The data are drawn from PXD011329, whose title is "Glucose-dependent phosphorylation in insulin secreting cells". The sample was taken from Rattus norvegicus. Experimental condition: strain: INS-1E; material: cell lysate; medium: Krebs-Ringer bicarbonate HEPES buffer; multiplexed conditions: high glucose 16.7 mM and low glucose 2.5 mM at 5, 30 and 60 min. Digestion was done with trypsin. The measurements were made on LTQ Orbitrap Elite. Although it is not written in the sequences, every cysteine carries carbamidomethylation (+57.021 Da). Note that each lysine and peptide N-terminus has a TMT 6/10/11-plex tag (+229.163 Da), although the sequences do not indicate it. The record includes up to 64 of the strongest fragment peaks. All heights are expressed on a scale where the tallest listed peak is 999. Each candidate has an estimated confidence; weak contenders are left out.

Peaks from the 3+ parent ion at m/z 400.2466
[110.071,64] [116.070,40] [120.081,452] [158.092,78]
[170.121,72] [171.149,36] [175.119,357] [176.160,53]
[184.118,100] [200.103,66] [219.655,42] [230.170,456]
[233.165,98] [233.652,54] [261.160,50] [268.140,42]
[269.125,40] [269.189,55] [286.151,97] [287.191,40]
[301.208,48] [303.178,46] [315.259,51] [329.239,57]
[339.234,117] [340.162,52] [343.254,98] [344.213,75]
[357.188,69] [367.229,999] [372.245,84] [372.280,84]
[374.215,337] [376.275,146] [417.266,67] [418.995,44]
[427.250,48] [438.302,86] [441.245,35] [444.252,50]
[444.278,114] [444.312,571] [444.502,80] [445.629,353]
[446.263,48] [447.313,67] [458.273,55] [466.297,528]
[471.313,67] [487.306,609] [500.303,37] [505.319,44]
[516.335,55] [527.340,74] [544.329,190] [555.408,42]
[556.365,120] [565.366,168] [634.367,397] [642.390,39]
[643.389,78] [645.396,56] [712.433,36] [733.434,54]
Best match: HVVFIAQR
Confidence: 99%
Formula: C53[13C]4H92N15[15N]O12
Monoisotopic mass: 1197.7185 Da
Matched intensity: 54%
Backbone bonds with an ion: 7 of 7
Order not shown by the fragments: none
Marked peaks:
110.071 → immonium H
120.081 → immonium F
158.092 → y1-NH3
175.119 → y1
184.118 → b1²⁺
200.103 → int(AQ)
230.170 → cleaved tag
233.165 → int(FI-CO)
233.652 → b2²⁺
261.160 → int(FI)
286.151 → y2-NH3
303.178 → y2
339.234 → a1
357.188 → y3-NH3
367.229 → b1
374.215 → y3
438.302 → a2
466.297 → b2
565.366 → b3
634.367 → y5
712.433 → b4
733.434 → y6